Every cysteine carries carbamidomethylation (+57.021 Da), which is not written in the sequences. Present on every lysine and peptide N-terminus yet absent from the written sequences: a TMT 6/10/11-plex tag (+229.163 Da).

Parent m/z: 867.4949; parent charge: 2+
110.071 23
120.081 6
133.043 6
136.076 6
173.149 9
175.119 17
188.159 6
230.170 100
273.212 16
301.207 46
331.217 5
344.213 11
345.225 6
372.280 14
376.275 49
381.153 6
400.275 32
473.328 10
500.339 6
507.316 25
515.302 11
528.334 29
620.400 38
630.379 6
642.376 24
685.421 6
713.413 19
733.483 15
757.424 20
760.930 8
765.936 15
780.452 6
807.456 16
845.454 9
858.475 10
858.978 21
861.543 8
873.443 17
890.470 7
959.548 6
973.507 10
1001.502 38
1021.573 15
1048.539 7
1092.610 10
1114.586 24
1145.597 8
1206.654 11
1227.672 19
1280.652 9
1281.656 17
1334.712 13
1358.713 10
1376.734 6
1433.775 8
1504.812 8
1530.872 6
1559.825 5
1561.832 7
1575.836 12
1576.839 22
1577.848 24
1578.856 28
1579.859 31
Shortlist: {"AVQNACQILMK": "99%"}
Modified residues: only the fixed ones
Molecular formula: C69[13C]8H134N18[15N]2O20S2
Theoretical neutral mass: 1732.9734 Da
Precursor mass error: +1.1 ppm
Matched intensity: 62%
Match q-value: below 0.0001
Source protein: Aldehyde oxidase 3 (Aox3, G3X982)
Neutral mass: 1732.975 Da
Peaks accounted for: cleaved tag = 230.170, y1 = 376.275, b1 = 301.207, b7 = 1001.502, y3 = 620.400, b2 = 400.275, b3 = 528.334, y2 = 507.316, b8 = 1114.586, b4 = 642.376, parent-NH3²⁺ = 858.978, b9 = 1227.672, b5 = 713.413, b6 = 873.443, a1 = 273.212, y6 = 1021.573, y4 = 733.483, a2 = 372.280, y9 = 1334.712, y8 = 1206.654, y7 = 1092.610, a7 = 973.507, b10 = 1358.713, a6 = 845.454, y10 = 1433.775, y5 = 861.543, a5 = 685.421, a3 = 500.339, immonium C(cam) = 133.043

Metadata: Origin (species): Mus musculus. Recorded for this sample: strain: C57BL/6N; sex: male and female mixed in TMT set. Peptides were generated by digestion with trypsin. Instrument: Orbitrap Exploris 240, HCD.